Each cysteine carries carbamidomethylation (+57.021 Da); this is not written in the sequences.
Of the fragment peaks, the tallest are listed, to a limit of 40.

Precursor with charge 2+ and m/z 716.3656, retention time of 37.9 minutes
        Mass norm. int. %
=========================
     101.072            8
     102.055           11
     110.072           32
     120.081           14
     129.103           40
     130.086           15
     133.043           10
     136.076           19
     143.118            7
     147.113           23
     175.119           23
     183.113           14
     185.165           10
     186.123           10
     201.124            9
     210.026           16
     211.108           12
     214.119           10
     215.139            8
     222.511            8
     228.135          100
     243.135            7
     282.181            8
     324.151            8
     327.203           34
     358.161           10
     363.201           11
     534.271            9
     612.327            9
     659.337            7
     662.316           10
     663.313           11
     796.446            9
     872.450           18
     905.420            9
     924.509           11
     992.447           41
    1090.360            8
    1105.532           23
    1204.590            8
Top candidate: LNVISNQECNIK - 99%
PTMs: only the fixed ones | Elemental formula: C59H102N18O21S | Error: -1.5 ppm | Matched intensity: 61%
Peak annotations: immonium Q 101.072, immonium E 102.055, y1-H2O 129.103, y1-NH3 130.086, immonium C(cam) 133.043, y1 147.113, IS-H2O internal 183.113, NV-CO internal 186.123, IS internal 201.124, b2-NH3 211.108, NV internal 214.119, b2 228.135, b3 327.203, y4 534.271, y5 663.313, y7 905.420, y8 992.447, y9 1105.532, y10 1204.590

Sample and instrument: The sample is from Homo sapiens. The sample: material: liver tissue; method: LC-MS/MS, Q Exactive HF. The technique used to fragment the peptides was HCD.